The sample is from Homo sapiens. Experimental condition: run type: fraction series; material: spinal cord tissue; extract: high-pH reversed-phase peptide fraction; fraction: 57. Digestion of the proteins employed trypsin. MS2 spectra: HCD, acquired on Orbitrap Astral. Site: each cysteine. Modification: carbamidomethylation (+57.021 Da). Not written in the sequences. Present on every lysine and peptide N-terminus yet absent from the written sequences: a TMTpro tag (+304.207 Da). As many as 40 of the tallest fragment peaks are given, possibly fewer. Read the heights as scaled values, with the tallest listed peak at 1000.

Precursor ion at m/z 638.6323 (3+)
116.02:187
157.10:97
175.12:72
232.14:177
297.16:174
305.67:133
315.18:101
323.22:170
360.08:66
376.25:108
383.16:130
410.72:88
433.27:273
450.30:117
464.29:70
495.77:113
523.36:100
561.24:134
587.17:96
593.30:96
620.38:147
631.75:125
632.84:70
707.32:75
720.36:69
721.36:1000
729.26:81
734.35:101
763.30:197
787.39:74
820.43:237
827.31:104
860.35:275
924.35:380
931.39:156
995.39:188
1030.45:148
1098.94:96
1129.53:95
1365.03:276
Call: AGCQVVAPSDMM(+15.99)DGR
P(correct): 50%
Other possibilities: AGCQVVAPSDM(+15.99)MDGR (confidence 50%)
These differ only in where the modification sits.
Taxon: Homo sapiens
Precursor neutral mass: 1912.875 Da
Explained peaks (best match): 721.36: b4, 924.35: y8, 860.35: y8-CH4SO, 433.27: b2, 820.43: b5, 763.30: y7-CH4SO, 995.39: y9, 232.14: y2, 931.39: y9-CH4SO, 561.24: y5-CH4SO, 376.25: b1, 827.31: y7, 593.30: b3, 1129.53: y11-CH4SO, 175.12: y1